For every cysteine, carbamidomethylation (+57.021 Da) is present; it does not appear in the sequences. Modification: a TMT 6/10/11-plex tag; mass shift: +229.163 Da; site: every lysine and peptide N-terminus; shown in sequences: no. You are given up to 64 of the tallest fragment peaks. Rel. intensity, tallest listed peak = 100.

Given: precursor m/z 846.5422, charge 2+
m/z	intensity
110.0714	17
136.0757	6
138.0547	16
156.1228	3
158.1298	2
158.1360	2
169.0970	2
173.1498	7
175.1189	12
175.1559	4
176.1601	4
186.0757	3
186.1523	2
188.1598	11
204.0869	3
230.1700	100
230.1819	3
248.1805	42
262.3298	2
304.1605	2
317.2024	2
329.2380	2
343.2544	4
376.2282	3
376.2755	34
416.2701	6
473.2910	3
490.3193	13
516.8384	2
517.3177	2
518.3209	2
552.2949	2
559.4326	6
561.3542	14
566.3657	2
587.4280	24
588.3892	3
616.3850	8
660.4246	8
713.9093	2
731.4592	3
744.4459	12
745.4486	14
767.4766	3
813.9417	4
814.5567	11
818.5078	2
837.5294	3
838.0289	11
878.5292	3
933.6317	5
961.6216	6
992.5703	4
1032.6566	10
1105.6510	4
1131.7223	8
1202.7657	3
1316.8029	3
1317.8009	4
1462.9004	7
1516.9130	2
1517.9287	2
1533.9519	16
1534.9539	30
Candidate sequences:
#1 KLNFAVANK | 0.99
Modifications: only the fixed ones
Molecular formula: C70[13C]12H137N16[15N]3O18
Monoisotopic mass: 1691.0703 Da
Precursor error: -0.2 ppm
Explained intensity: 51%
Protein match: Protein disulfide-isomerase (PDIA3, A0A669EG24)
Protein positions: 295-303
Order not fixed by the main ion series: none
What each peak is: 230.1700 -> whole tag; 376.2755 -> y1; 587.4280 -> b1; 561.3542 -> y3; 490.3193 -> y2; 838.0289 -> prec-NH3++; 814.5567 -> b3; 1032.6566 -> b5; 660.4246 -> y4; 1131.7223 -> b6; 961.6216 -> b4; 559.4326 -> a1; 933.6317 -> a4; 992.5703 -> y7; 1317.8009 -> b8 isotope; 1105.6510 -> y8; 837.5294 -> prec-H2O++; 1202.7657 -> b7; 731.4592 -> y5; 1316.8029 -> b8; 473.2910 -> y2-NH3; 878.5292 -> y6; 566.3657 -> b6++; 516.8384 -> b5++

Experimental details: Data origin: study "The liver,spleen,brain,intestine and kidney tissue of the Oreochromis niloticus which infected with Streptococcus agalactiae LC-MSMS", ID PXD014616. The sample is from Oreochromis niloticus niloticus. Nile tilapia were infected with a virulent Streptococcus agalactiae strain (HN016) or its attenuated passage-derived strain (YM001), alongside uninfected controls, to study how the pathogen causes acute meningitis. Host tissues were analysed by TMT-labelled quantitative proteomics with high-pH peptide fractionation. Recorded for this sample: fraction: 10. Proteolysis was carried out with trypsin. Run on Q Exactive, fragmented with HCD.